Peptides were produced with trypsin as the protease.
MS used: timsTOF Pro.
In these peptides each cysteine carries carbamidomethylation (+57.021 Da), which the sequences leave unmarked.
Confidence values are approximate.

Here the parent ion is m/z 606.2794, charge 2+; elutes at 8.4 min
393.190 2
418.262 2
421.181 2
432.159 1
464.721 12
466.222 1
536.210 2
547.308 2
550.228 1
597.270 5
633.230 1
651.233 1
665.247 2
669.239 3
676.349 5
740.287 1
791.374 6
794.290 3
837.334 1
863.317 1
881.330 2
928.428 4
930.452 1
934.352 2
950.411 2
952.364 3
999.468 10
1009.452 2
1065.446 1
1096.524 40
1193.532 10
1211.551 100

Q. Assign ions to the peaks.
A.
- y4, 418.262
- y5 +E, 547.308
- y6 +E, 676.349
- y7 +D, 791.374
- y8 +H, 928.428
- y8++, 464.721
- y9 +A, 999.468
- y10 +P, 1096.524
- b4, 421.181
- b5 +D, 536.210
- b6 +E, 665.247
- b7 +E, 794.290
- b8 +S, 881.330
- b9 +A, 952.364
- b10 +L, 1065.446
- b8-H2O, 863.317
- b8-H2O++, 432.159
- b9-H2O, 934.352
- p-H2O++, 597.270
- p, 1211.551
- internal PAHDE, 550.228

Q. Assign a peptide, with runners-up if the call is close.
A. DPAHDEESALK
Reliability: near certain

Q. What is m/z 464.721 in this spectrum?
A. m/z 464.721, ion y8++, the last 8 residues (HDEESALK), charge 2+.

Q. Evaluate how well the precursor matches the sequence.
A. Calc. m/z 606.2806, error -1.9 ppm.